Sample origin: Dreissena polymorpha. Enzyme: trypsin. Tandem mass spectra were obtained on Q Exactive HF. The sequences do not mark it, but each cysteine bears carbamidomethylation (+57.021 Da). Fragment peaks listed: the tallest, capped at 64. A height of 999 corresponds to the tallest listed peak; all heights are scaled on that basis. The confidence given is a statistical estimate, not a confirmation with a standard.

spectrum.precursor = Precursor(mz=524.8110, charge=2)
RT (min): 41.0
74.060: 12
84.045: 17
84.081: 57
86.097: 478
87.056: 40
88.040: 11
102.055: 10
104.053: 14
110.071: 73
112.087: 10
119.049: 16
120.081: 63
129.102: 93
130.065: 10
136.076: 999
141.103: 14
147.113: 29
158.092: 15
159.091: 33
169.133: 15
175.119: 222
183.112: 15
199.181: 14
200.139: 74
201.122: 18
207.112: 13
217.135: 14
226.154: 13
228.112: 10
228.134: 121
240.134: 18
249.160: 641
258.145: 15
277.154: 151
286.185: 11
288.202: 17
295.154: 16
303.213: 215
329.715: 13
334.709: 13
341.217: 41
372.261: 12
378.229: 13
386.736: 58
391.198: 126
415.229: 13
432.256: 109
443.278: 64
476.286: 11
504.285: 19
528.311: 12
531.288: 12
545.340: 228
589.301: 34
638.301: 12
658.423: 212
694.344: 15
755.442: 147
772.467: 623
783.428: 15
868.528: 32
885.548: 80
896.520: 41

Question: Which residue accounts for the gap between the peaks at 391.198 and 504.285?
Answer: Gap: 113.087 | Match: leucine or isoleucine (L/I) | Residue mass: 113.084

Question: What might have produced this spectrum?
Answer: YLNLIEKR - 99%

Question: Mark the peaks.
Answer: 84.045 -> imm(E-H2O), 84.081 -> imm(K-NH3), 86.097 -> imm(L/I), 87.056 -> imm(N), 102.055 -> imm(E), 112.087 -> imm(R-NH3), 136.076 -> imm(Y), 158.092 -> y(1)-NH3, 175.119 -> y(1), 200.139 -> internal LN-CO, 228.134 -> internal LN, 240.134 -> internal EK-H2O, 249.160 -> a(2), 258.145 -> internal EK, 277.154 -> b(2), 286.185 -> y(2)-NH3, 303.213 -> y(2), 329.715 -> y(5)++, 341.217 -> internal LNL, 386.736 -> y(6)++, 391.198 -> b(3), 415.229 -> y(3)-NH3, 432.256 -> y(3), 443.278 -> y(7)++, 476.286 -> a(4), 504.285 -> b(4), 528.311 -> y(4)-NH3, 545.340 -> y(4), 658.423 -> y(5), 755.442 -> y(6)-NH3, 772.467 -> y(6), 868.528 -> y(7)-NH3, 885.548 -> y(7)

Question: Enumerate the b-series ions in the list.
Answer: b2, b3 and b4.

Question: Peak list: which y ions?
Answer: y1, y2, y3, y4, y5, y6 and y7.

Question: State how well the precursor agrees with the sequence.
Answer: The m/z should be 524.8111 in theory, so the error is -0.2 ppm.

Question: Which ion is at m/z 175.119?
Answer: Assignment for m/z 175.119: y(1), i.e. the last residue (R), charge 1+.